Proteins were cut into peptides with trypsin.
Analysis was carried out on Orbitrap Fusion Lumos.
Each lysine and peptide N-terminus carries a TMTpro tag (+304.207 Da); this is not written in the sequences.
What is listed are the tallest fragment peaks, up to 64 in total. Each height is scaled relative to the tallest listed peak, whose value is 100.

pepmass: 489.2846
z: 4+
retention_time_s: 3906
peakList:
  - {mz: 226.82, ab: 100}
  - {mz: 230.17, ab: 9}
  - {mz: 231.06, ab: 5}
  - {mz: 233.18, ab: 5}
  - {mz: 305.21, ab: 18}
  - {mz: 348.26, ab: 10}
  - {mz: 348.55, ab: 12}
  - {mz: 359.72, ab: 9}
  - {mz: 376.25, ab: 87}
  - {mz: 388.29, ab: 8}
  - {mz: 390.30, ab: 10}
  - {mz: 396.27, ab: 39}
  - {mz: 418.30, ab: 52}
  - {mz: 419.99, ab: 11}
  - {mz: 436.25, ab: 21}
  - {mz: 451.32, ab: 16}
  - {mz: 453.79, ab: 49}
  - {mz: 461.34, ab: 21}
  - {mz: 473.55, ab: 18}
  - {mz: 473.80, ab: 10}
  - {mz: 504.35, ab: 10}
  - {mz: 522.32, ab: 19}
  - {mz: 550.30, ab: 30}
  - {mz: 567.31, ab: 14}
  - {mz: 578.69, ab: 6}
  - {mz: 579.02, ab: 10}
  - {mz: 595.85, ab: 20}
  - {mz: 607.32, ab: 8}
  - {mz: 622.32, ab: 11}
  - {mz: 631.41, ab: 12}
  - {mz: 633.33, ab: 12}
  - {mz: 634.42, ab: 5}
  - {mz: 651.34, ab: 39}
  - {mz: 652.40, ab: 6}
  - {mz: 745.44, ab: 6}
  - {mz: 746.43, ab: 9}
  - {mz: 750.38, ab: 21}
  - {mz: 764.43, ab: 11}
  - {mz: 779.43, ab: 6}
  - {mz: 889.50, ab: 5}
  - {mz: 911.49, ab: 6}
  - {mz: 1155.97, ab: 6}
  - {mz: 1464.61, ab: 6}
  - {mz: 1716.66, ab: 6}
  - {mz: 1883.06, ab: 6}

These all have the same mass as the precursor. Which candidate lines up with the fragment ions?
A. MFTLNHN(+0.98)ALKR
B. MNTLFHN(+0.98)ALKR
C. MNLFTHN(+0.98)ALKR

B = MNTLFHN(+0.98)ALKR.

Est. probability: 98%
Peak labels:
| m/z | ion |
|---|---|
| 453.79 | y5²⁺ |
| 396.27 | y4²⁺ |
| 651.34 | b3 |
| 550.30 | b2 |
| 436.25 | b1 |
| 595.85 | y7²⁺ |
| 522.32 | y6²⁺ |
| 305.21 | tag ion |
| 348.55 | y6³⁺ |
| 633.33 | b3-H2O |
| 764.43 | b4 |
| 911.49 | b5 |